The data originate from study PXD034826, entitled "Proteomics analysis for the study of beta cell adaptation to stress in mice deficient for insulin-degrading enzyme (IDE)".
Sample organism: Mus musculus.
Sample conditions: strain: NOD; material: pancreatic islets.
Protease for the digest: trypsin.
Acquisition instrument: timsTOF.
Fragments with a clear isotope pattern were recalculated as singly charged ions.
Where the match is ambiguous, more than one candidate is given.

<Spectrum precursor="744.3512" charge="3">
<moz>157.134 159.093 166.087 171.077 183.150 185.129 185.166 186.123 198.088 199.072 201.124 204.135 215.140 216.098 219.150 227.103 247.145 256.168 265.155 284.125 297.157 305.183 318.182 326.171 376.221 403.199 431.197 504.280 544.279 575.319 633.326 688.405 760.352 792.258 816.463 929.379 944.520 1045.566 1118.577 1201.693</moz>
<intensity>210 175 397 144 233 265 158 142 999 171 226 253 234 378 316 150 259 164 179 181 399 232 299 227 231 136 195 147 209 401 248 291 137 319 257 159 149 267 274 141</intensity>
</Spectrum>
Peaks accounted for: y1 +F 166.087 | y2 +V 265.155 | b2 +FV 247.145 | b3 +A 318.182 | b6 +ISD 633.326 | a2 219.150
Possible identities:
1. FVAISDLYEPIDDGSESQVF, 0.90
Formula: C101H147N21O36; Mass error: +0.0 ppm; Share of listed intensity explained: 17%; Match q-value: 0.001; Protein: Rab GDP dissociation inhibitor alpha (Gdi1, P50396); Organism: Mus musculus